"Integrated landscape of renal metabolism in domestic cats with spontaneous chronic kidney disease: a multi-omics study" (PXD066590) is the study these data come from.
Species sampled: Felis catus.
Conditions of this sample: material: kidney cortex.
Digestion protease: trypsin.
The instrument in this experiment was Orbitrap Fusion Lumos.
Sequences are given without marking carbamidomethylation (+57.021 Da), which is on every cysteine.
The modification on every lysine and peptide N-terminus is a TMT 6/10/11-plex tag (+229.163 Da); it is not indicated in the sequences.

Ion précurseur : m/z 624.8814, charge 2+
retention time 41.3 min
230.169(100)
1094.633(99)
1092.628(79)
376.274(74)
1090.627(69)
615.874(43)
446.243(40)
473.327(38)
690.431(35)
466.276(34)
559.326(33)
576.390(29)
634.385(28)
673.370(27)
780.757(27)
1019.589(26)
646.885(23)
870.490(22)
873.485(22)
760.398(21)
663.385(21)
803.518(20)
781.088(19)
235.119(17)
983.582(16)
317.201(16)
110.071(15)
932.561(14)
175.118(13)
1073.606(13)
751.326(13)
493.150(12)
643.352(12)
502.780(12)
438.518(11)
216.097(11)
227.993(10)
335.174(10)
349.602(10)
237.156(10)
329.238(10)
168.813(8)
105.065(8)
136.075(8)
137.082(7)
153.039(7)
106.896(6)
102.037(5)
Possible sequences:
1. SEINSLK, probability 99%
Elemental formula: C49[13C]8H99N11[15N]2O17
Theoretical neutral mass: 1247.7491 Da
Precursor error: -0.7 ppm
Intensity explained: 39%
Residues whose order the peaks leave open: none
Identified fragments: 230.17 (tag ion), 317.20 (b(1)), 376.27 (y(1)), 446.24 (b(2)), 559.33 (b(3)), 576.39 (y(3)), 615.87 (p-18^2), 673.37 (b(4)), 690.43 (y(4)), 760.40 (b(5)), 803.52 (y(5)), 873.49 (b(6)), 932.56 (y(6))